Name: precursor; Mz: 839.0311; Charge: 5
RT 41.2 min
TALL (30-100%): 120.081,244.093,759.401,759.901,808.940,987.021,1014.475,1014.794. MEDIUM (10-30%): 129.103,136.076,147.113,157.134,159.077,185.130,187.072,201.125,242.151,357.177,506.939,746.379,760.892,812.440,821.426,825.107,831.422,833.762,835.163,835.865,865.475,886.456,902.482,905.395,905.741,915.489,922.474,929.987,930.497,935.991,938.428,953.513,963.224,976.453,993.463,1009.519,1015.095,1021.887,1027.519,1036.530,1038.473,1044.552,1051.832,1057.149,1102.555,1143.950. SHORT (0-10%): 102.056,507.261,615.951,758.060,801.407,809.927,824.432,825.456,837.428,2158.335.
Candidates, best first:
* ALGFVDQELERPM[Oxidation]IGVVNSFNEIVPGHMHLNEITAAVK (0.90)
Modified residues: oxidation on M13; Chemical formula: C186H296N50O56S2; Calculated mass: 4190.1293 Da; Error: -2.4 ppm; Matched intensity: 48%; Bond coverage: 12 of 37; Protein match: Dihydroxy-acid dehydratase (ilvD, A0A1M6E5L9); Precursor neutral mass: 4190.119 Da
Peak annotations: y1 = 147.113 | y14++ = 759.401 | y15++ = 808.940 | y16++ = 865.475 | y17++ = 929.987 | y18++ = 987.021 | b2 = 185.130 | b3 = 242.151 | b10 = 1102.555 | b16++ = 886.456 | b17++ = 935.991 | b19++ = 1036.530 | y1-H2O = 129.103 | b19-H2O++ = 1027.519 | a2 = 157.134 | internal-NEI = 357.177 | imm E = 102.056 | imm F = 120.081 | y14++ M+1 = 759.901 | y17++ M+1 = 930.497

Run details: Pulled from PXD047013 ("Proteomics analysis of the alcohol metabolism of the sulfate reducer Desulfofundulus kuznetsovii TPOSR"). Biological source: Desulfofundulus sp. TPOSR. The sample: strain: TPOSR (DSM 110707); genome: GCF_011393055.1; material: cells; treatment: lactate (20 mM) as electron donor; time: mid-exponential phase. Digestion of the proteins employed trypsin. Setup: Orbitrap Exploris 480, HCD.